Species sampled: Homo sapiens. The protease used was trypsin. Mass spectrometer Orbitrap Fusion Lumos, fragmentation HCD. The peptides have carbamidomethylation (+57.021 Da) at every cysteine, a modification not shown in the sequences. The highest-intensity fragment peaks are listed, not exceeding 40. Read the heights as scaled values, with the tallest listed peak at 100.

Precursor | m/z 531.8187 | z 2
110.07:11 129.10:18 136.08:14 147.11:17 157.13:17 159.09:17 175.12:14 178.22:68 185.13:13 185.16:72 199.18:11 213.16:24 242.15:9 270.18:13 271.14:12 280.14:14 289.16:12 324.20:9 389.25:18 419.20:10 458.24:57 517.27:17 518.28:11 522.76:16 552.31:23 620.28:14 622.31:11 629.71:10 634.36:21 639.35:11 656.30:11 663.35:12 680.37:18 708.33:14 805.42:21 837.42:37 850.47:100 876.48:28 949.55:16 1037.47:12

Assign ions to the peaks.
147.11 y(1) +K
389.25 y(2) +K(+114.04)
552.31 y(3) +Y
680.37 y(4) +Q
850.47 y(6) +GL
949.55 y(7) +V
213.16 b(2) +IV
270.18 b(3) +G
129.10 y(1)-H2O
663.35 y(4)-NH3
185.16 a(2)
136.08 immonium Y

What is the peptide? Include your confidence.
IVGLQYK(+114.04)K (99%)

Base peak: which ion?
Peak at m/z 850.47, assigned y(6): the last 6 residues (GLQYKK), charge 1+.